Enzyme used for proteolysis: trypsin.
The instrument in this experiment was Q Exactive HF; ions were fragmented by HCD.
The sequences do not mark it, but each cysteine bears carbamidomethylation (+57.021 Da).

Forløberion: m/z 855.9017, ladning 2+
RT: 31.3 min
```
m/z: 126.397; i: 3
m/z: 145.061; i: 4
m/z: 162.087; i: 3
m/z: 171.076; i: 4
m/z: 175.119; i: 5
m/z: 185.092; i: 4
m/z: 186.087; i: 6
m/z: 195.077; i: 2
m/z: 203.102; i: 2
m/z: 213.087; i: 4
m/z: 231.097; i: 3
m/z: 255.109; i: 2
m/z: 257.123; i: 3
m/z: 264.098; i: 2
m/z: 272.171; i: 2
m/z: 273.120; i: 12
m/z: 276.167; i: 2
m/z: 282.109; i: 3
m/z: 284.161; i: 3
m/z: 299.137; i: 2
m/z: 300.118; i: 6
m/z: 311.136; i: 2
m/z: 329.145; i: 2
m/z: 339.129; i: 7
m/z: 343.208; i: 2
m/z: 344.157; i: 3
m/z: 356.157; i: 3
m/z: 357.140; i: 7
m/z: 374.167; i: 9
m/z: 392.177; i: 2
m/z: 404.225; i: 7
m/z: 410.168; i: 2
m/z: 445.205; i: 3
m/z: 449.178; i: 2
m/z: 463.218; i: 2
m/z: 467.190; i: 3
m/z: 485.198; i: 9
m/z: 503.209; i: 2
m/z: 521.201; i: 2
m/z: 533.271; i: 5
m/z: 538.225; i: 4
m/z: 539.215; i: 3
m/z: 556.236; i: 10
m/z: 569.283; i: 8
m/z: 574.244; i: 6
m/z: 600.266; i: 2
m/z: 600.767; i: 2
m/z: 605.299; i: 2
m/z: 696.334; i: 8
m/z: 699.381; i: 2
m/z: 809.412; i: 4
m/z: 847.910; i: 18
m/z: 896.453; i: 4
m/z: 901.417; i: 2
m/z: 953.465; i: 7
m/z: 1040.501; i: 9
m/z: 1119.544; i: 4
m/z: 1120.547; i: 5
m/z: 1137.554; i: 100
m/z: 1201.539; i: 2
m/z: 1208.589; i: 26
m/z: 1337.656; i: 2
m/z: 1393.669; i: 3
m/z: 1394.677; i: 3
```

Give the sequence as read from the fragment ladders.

The precursor sits at m/z 855.9017 with charge 2+, so the neutral mass is 1709.789 Da.

In the y series, reading runs from the C-terminus and begins at water plus a proton (19.018):
y1 175.119: +156.101 = R
y2 276.167: +101.048 = T
y3 404.225: +128.058 = Q
y4 533.271: +129.046 = E
y5 696.334: +163.063 = Y
y6 809.412: +113.078 = L/I
y7 896.453: +87.041 = S
y8 953.465: +57.012 = G
y9 1040.501: +87.036 = S
y10 1137.554: +97.053 = P
y11 1208.589: +71.035 = A
y13 1393.669: +185.080 = a gap that fits A + N, or G + Q (order open)
Final y -> MH+: 317.13 = a gap that fits M + W (order open)

Start at 1.007 (a proton) and follow the b series from the N-terminus:
b2 231.097: +230.090 = a gap that fits E + T, or M + V (order open)
b 503.209: +272.112 = a gap (residues unknown)
b 574.244: +71.035 = A

Between the cleavages of b 231.097 and y 1393.669, by the precursor mass: 87.04 = S

Combined: <gap 230.090>S<gap 185.080>APSGSLYEQTR. These steps give only the mass of each gap. L is written for L/I.

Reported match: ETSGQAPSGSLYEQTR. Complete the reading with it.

The gap of 230.090 is ET, calculated 230.090.
The gap of 185.080 is GQ, calculated 185.080.
Calculated mass 1709.786 Da; observed 1709.789 Da.

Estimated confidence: 0.99
Peak annotations: y10 = 1137.55, y11 = 1208.59, int(SGQ) = 273.12, b6-H2O = 556.24, int(TSGQ) = 374.17, y9 = 1040.50, b5-H2O = 485.20, y5 = 696.33, y10++ = 569.28, y8 = 953.47, y3 = 404.23, b4-H2O = 357.14, b6 = 574.24, b3-H2O = 300.12, int(GQ) = 186.09, y1 = 175.12, y10-H2O isotope = 1120.55, y4 = 533.27, y7 = 896.45, y10-H2O = 1119.54, b2-H2O = 213.09, y6 = 809.41, int(SG) = 145.06, int(PS) = 185.09, int(SGQA) = 344.16, b2 = 231.10, y13 isotope = 1394.68, int(GQA) = 257.12, y13 = 1393.67, b5 = 503.21, y2 = 276.17, int(SGQ-H2O) = 255.11, a2 = 203.10, int(PSGS) = 329.15